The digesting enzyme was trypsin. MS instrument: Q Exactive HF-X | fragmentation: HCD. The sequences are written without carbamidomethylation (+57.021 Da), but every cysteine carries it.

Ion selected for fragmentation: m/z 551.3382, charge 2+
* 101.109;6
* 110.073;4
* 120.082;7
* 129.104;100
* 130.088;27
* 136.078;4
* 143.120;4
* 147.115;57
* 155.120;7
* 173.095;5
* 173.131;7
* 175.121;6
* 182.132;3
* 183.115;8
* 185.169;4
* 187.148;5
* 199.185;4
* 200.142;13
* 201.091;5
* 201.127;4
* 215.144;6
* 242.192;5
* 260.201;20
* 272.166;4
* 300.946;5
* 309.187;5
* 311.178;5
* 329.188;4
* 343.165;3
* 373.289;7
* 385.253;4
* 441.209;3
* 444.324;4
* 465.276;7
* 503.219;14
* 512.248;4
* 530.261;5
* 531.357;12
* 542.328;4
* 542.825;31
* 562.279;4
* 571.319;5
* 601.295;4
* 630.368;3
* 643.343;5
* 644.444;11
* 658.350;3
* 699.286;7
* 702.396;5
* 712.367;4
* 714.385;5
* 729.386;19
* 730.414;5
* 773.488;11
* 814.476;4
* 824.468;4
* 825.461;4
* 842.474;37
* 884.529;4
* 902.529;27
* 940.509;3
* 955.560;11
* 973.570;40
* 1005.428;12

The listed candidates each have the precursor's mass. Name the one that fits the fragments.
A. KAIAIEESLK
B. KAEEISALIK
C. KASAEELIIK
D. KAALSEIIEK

Option: B; peptide: KAEEISALIK. Match counts for b and y ions: 7 for A, 15 for B, 8 for C and 5 for D.

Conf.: 0.99
Fragment assignments:
101.11 a1
129.10 y1-18
130.09 y1-17
147.12 y1
173.10 int(AE-28)
173.13 int(IS-28)
182.13 b2-18
183.12 b2-17
200.14 b2
201.09 int(AE)
201.13 int(IS)
242.19 y2-18
260.20 y2
272.17 int(ISA)
311.18 b3-18
329.19 b3
373.29 y3
385.25 int(ISAL)
441.21 b4-17
444.32 y4
531.36 y5
542.33 precursor-18^2+
542.83 precursor-17^2+
571.32 b5
644.44 y6
658.35 b6
712.37 b7-17
729.39 b7
773.49 y7
814.48 a8
824.47 b8-18
842.47 b8
884.53 y8-18
902.53 y8
955.56 b9
973.57 y9